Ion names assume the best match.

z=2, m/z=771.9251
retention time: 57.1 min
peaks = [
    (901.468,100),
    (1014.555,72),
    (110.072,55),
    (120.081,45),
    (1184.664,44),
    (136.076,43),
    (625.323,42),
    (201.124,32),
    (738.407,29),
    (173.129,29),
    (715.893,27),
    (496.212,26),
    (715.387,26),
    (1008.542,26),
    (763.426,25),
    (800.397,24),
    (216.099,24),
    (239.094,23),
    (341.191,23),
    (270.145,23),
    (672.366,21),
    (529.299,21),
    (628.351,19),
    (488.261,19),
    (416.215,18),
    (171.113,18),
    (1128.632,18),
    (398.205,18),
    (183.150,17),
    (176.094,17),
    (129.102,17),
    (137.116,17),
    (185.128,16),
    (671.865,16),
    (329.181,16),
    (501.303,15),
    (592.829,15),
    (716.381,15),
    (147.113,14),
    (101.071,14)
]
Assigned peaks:
  147.113 y1
  341.191 y3
  488.261 y4
  625.323 y5
  738.407 y6
  901.468 y7
  1014.555 y8
  1184.664 y10
  592.829 y10(2+)
  628.351 y11(2+)
  671.865 y12(2+)
  715.387 y13(2+)
  201.124 b2
  416.215 b5
  529.299 b6
  129.102 y1-H2O
  270.145 b3-H2O
  398.205 b5-H2O
  173.129 a2
  501.303 a6
  171.113 internal-GL
  216.099 internal-SAG
  329.181 internal-SAGL
  110.072 H immonium
  120.081 F immonium
  136.076 Y immonium
  672.366 y12(2+) M+1
  715.893 y13(2+) M+1
Candidate sequences:
1. LSSAGLIYLHFGHK, 99%
Modifications: none | Chemical formula: C73H111N19O18 | Error: +0.1 ppm | Share of listed intensity explained: 78% | Bond coverage: 12 of 13

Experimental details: Taxon: Homo sapiens. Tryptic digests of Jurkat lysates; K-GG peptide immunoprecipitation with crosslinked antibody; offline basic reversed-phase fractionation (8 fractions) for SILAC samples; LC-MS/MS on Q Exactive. Sample details: strain: Jurkat; extract: K-GG peptide immunoprecipitation; method: SILAC triple labelling (light/medium/heavy), basic reversed-phase fractionation; fraction: basic reversed-phase fraction 3. Proteolysis: trypsin. Peptide fragmentation: HCD.